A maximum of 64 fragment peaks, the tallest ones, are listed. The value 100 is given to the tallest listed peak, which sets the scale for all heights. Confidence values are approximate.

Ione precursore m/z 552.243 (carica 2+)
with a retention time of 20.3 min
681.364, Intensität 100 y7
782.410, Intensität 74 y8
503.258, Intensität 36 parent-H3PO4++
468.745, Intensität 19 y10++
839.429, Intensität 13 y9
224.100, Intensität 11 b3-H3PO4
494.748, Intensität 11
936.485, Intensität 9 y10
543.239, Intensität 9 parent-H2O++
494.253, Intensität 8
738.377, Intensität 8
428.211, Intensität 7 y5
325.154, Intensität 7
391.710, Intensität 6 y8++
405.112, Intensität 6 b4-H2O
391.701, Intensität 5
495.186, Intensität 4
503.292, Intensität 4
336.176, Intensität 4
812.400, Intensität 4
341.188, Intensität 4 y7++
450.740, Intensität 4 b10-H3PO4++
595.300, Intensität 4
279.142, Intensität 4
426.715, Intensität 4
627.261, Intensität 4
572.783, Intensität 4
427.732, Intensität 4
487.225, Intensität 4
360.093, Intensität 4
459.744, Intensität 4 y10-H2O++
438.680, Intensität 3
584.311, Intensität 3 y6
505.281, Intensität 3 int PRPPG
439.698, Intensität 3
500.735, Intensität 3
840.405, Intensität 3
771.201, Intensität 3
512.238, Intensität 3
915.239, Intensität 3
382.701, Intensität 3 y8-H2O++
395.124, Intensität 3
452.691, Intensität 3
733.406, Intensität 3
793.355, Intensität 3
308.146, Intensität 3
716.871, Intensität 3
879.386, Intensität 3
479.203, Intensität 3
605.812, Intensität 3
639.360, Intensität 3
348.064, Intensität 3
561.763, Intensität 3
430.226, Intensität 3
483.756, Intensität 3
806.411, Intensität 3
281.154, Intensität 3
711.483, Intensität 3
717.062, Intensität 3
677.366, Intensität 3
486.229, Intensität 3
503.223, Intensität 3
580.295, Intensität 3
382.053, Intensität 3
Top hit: S(ph)PGTPRPPGAS
Reliability: 0.99
Elemental formula: C43H71N14O18P
Explained intensity: 64%
Bonds covered: 6 of 10
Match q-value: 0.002
Measured neutral mass: 1102.471 Da
Termini: one end was not made by the enzyme

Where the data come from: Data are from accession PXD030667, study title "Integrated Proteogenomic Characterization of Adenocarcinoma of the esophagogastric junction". The origin of the sample is Homo sapiens. Protein digestion was performed with trypsin. Instrument | autoflex.